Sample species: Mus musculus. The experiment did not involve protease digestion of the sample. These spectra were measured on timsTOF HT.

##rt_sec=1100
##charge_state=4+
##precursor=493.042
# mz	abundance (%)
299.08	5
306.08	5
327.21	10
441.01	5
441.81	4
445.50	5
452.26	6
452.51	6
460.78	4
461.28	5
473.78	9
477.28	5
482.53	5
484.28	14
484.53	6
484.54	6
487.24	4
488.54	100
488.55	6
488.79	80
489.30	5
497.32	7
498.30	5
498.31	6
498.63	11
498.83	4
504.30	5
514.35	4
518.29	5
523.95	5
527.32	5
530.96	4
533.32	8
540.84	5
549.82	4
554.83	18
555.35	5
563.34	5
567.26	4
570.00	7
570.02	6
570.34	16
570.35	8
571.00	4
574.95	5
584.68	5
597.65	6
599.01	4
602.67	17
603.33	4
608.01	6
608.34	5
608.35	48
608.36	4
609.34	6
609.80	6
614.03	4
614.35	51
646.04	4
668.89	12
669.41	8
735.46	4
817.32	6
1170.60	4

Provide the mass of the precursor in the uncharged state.
1968.139 Da; that is (m/z − 1.00728) times 4.

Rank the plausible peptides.
- IRLNRVLENLDRSKDK [highly likely]

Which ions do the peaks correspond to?
y10++ = 609.34; b4 = 497.32; b5++ = 327.21; b9++ = 554.83; b11++ = 668.89; b12+++ = 498.30; b13+++ = 527.32; b14+++ = 570.00; b15+++ = 608.35; b6-NH3 = 735.46; b8-NH3++ = 489.30; precursor-H2O++++ = 488.54; precursor-NH3++++ = 488.79

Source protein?
BRI3-binding protein (Bri3bp, Q8BXV2), residues 238 to 253.

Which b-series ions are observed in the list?
b4, b5, b9, b11, b12, b13, b14 and b15.

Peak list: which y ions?
y10.